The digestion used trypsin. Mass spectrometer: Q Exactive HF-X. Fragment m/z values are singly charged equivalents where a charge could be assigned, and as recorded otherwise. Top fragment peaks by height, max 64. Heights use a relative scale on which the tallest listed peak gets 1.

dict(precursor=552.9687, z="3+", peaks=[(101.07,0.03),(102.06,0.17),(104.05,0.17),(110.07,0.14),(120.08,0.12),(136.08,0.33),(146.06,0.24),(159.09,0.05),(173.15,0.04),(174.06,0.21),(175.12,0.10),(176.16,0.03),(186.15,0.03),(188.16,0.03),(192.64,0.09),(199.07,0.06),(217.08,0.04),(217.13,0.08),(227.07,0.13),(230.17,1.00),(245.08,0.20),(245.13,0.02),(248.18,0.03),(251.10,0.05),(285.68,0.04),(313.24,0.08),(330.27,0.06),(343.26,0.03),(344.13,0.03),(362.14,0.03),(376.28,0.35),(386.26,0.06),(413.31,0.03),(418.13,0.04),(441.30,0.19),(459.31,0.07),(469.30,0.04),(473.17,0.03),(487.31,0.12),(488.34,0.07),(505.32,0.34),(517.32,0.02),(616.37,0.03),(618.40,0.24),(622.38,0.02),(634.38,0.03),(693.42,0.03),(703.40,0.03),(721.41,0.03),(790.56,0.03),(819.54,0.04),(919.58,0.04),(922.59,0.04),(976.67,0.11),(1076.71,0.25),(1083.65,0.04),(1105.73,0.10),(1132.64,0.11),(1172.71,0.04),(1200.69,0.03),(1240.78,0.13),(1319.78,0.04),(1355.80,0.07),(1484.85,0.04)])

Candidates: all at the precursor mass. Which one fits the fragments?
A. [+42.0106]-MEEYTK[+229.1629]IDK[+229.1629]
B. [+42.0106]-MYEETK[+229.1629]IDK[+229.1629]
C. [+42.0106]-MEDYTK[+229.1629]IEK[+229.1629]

Best fit: C

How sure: 99%
Fragment matches: 376.28 y1; 505.32 y2; 618.40 y3; 488.34 y4^2+; 1076.71 y5; 174.06 b1; 418.13 b3; 487.31 y2-H2O; 146.06 a1; 622.38 int YTK[+229.1629]; 102.06 immonium E; 104.05 immonium M; 136.08 immonium Y; 230.17 intact tag